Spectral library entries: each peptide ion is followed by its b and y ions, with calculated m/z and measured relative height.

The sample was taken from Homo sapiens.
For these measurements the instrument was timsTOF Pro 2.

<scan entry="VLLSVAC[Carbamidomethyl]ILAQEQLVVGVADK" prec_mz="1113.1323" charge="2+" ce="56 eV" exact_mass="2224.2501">
<peak_mz>413.276 432.245 489.267 512.344 583.381 588.335 687.404 743.412 800.488 856.496 928.546 969.580 1057.589 1168.676 1185.647 1256.684 1369.769</peak_mz>
<rel_int>86 98 71 41 55 77 38 36 71 64 100 59 25 21 61 64 78</rel_int>
<annotation>"b4" "y4" "y5" "b5" "b6" "y6" "y7" "b7" "y8" "b8" "y9" "b9" "y10" "b11" "y11" "y12" "y13"</annotation>
</scan>

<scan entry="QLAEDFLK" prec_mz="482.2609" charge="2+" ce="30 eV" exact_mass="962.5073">
<peak_mz>260.197 407.265 522.292 651.335 722.372 835.456</peak_mz>
<rel_int>41 33 91 17 100 23</rel_int>
<annotation>"y2" "y3" "y4" "y5" "y6" "y7"</annotation>
</scan>

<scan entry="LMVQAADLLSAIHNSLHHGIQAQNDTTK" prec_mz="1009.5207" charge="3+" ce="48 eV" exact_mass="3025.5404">
<peak_mz>344.200 472.259 543.296 614.333 706.337 729.360 777.374 842.444 900.940 905.432 957.482 993.001 1018.516 1036.517 1075.538 1093.059 1113.597 1149.601 1207.115 1278.152 1342.181 1349.656 1462.740 1663.815</peak_mz>
<rel_int>52 49 29 48 74 57 21 34 41 29 100 49 5 29 30 29 29 46 56 31 74 56 70 33</rel_int>
<annotation>"b3" "b4" "b5" "b6" "y6" "b7" "y7" "b8" "y16++" "y8" "y17++" "y18++" "y9" "y19++" "y10" "y20++" "b11" "y21++" "y22++" "y24++" "y25++" "y12" "y13" "y15"</annotation>
</scan>

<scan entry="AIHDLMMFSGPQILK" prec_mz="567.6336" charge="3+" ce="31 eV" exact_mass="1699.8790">
<peak_mz>322.187 437.214 501.340 550.298 598.392 655.414 681.339 742.446 812.379 889.514 959.448 1020.555 1046.480</peak_mz>
<rel_int>35 100 38 39 78 70 64 79 7 41 68 16 18</rel_int>
<annotation>"b3" "b4" "y4" "b5" "y5" "y6" "b6" "y7" "b7" "y8" "b8" "y9" "b9"</annotation>
</scan>

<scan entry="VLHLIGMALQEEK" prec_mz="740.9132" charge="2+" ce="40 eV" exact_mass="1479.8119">
<peak_mz>350.219 405.198 463.303 533.257 576.387 646.341 717.378 764.449 835.486 848.418 905.440 948.570 1018.524 1131.608 1205.671 1268.667</peak_mz>
<rel_int>81 57 72 34 57 43 63 76 12 50 100 33 42 46 47 30</rel_int>
<annotation>"b3" "y3" "b4" "y4" "b5" "y5" "y6" "b7" "b8" "y7" "y8" "b9" "y9" "y10" "b11" "y11"</annotation>
</scan>

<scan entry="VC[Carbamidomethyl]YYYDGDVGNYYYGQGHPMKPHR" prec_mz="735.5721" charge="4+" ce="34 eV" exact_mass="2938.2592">
<peak_mz>409.231 423.170 537.326 544.283 572.793 586.233 654.325 668.366 735.857 765.419 817.388 874.410 902.478 902.920 959.499 1036.372 1038.479</peak_mz>
<rel_int>28 78 34 60 49 20 53 23 100 55 84 26 5 55 25 50 35</rel_int>
<annotation>"y3" "b3" "y4" "y9++" "y10++" "b4" "y11++" "y5" "y12++" "y6" "y13++" "y14++" "y7" "y15++" "y8" "b8" "y18++"</annotation>
</scan>

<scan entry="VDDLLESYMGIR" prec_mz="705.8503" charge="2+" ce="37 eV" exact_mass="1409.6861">
<peak_mz>215.103 330.130 345.224 443.214 476.265 556.298 639.328 685.340 726.360 772.372 855.403 935.436 968.487 1081.571 1123.498 1196.598 1311.625</peak_mz>
<rel_int>20 45 17 16 21 28 33 15 38 9 100 12 79 40 8 9 9</rel_int>
<annotation>"b2" "b3" "y3" "b4" "y4" "b5" "y5" "b6" "y6" "b7" "y7" "b8" "y8" "y9" "b10" "y10" "y11"</annotation>
</scan>

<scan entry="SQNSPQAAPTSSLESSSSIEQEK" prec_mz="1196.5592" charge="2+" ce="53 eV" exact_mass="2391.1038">
<peak_mz>417.173 713.321 784.358 820.405 907.437 994.469 1069.491 1123.511 1156.523 1410.659 1608.760</peak_mz>
<rel_int>65 55 79 100 39 57 57 36 72 43 51</rel_int>
<annotation>"b4" "b7" "b8" "y7" "y8" "y9" "b11" "y10" "b12" "y13" "y15"</annotation>
</scan>

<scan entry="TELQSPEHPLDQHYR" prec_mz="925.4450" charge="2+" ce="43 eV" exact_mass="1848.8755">
<peak_mz>231.098 338.182 344.182 472.240 475.241 559.272 603.300 922.427 928.464 1065.522 1247.590 1291.618 1378.650</peak_mz>
<rel_int>100 49 82 35 67 62 82 58 35 50 54 34 51</rel_int>
<annotation>"b2" "y2" "b3" "b4" "y3" "b5" "y4" "b8" "y7" "y8" "b11" "y10" "y11"</annotation>
</scan>

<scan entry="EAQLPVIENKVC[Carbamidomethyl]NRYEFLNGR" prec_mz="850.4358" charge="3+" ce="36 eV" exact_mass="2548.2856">
<peak_mz>329.146 442.230 527.775 748.382 826.433 835.415 1046.020 1054.539 1054.543 1111.081 1168.586</peak_mz>
<rel_int>54 98 55 82 59 66 100 57 68 25 60</rel_int>
<annotation>"b3" "b4" "y8++" "b13++" "b14++" "y13++" "b17++" "y17++" "y8" "y18++" "y9"</annotation>
</scan>

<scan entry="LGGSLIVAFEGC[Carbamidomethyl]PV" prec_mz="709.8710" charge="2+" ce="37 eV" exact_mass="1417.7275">
<peak_mz>215.139 428.250 541.334 561.234 640.403 779.339 858.508 878.408 987.551 1204.603</peak_mz>
<rel_int>100 68 77 80 85 78 49 93 34 20</rel_int>
<annotation>"y2" "b5" "b6" "y5" "b7" "y7" "b9" "y8" "b10" "b12"</annotation>
</scan>